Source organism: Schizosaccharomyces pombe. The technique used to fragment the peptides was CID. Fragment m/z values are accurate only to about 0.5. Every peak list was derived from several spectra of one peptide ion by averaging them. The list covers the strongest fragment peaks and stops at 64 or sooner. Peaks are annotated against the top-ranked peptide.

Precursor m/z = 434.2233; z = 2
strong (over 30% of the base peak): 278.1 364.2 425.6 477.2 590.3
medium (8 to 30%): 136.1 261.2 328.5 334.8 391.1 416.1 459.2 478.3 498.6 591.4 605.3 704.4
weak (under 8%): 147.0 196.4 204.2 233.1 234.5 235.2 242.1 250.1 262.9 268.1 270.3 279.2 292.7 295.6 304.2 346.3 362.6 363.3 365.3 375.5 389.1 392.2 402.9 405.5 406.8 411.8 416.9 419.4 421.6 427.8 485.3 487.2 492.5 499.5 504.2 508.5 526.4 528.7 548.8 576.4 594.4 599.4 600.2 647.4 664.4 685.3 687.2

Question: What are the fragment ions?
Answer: y1 147.0; y2 204.2; y3 364.2; y4 477.2; y5 590.3; y6 704.4; b2 278.1; b3 391.1; b4 504.2; y4-H2O 459.2; b2-NH3 261.2; b4-NH3 487.2; a2 250.1; precursor-H2O 2+ 425.6; y3 isotope 365.3; b3 isotope 392.2; y4 isotope 478.3; y5 isotope 591.4

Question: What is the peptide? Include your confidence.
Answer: YNIIC[Carbamidomethyl]GK
ID confidence: 0.99
Other contenders: none close

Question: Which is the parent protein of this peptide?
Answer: U3 small nucleolar ribonucleoprotein protein imp3 (imp3, O13835), residues 47 to 53.

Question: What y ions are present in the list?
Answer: y1, y2, y3, y4, y5 and y6.

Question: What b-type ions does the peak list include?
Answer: b2, b3 and b4.

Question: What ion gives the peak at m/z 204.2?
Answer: m/z 204.2, ion y2, the last 2 residues (GK), charge 1+.